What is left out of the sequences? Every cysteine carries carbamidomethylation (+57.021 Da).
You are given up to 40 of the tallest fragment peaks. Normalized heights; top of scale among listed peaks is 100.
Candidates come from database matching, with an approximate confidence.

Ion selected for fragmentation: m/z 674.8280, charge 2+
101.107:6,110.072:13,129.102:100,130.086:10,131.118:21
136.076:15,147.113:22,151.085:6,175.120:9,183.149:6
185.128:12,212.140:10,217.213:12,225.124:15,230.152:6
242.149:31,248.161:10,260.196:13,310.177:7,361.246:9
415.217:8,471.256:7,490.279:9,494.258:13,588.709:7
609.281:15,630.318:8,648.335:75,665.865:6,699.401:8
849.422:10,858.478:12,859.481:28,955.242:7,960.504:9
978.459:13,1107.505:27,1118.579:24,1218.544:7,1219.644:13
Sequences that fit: {"IQEETEEETLK": 0.99}
Calculated mass: 1347.6406 Da
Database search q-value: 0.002
Source protein: Thioredoxin domain-containing protein (H312_00108, A0A059F5H7)
Location: 90-100
Residues the ladder does not order: I1-Q2, T5-E7
Interpreted peaks: 101.107 = immonium K | 129.102 = y1-H2O+ | 130.086 = y1-NH3+ | 147.113 = y1+ | 225.124 = b2-NH3+ | 242.149 = b2+ | 260.196 = y2+ | 361.246 = y3+ | 490.279 = y4+ | 609.281 = y10-H2O++ | 849.422 = y7+ | 978.459 = y8+ | 1107.505 = y9+ | 1218.544 = y10-NH3+

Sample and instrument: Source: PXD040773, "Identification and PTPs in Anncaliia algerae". The biological material was derived from Anncaliia algerae. The study sought new polar tube proteins of the microsporidian Anncaliia algerae. Polar tubes were purified from germinated spores, and their proteins were extracted in three ways (total extract, SDS extract, and sequential SDS then DTT extract) and identified by LC-MS/MS. Recorded for this sample: material: purified polar tubes from germinated spores; extract: 2.5% SDS extract. Cleaved with trypsin. Instrument and fragmentation method: Q Exactive HF, HCD.